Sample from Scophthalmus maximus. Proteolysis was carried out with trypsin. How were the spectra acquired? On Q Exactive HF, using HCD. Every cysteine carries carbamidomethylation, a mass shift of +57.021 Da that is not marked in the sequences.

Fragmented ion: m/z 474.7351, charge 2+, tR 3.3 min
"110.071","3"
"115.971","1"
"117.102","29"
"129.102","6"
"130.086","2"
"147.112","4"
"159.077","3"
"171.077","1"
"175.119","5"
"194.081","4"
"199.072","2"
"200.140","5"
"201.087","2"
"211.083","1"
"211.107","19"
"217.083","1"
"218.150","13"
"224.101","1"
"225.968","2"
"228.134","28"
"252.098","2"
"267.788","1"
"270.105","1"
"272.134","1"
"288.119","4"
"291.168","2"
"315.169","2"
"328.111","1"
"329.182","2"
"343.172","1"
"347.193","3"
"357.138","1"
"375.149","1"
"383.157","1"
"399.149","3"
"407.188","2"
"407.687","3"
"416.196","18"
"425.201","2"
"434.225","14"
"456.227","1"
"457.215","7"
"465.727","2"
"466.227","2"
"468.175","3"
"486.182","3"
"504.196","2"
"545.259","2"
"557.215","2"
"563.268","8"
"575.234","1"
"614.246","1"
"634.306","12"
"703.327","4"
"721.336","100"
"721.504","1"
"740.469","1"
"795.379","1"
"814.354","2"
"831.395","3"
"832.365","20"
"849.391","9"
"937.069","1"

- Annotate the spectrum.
  129.102 [y1-18], 130.086 [y1-17], 147.112 [y1], 159.077 [int. SA], 199.072 [int. ES-18], 200.140 [a2], 201.087 [int. AE], 211.107 [b2-17], 217.083 [int. ES], 218.150 [y2], 228.134 [b2], 288.119 [int. SAE], 315.169 [b3], 329.182 [y3-18], 347.193 [y3], 375.149 [int. SAES], 416.196 [y8-18(2+)], 425.201 [y8(2+)], 434.225 [y4], 465.727 [parent-18(2+)], 466.227 [parent-17(2+)], 545.259 [y5-18], 563.268 [y5], 634.306 [y6], 703.327 [y7-18], 721.336 [y7], 832.365 [y8-17], 849.391 [y8]

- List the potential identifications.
  VQSAESEAK (confidence 0.99)

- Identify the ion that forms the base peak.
  m/z 721.336: y7, the last 7 residues (SAESEAK), charge 1+.

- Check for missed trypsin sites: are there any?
  No site was missed.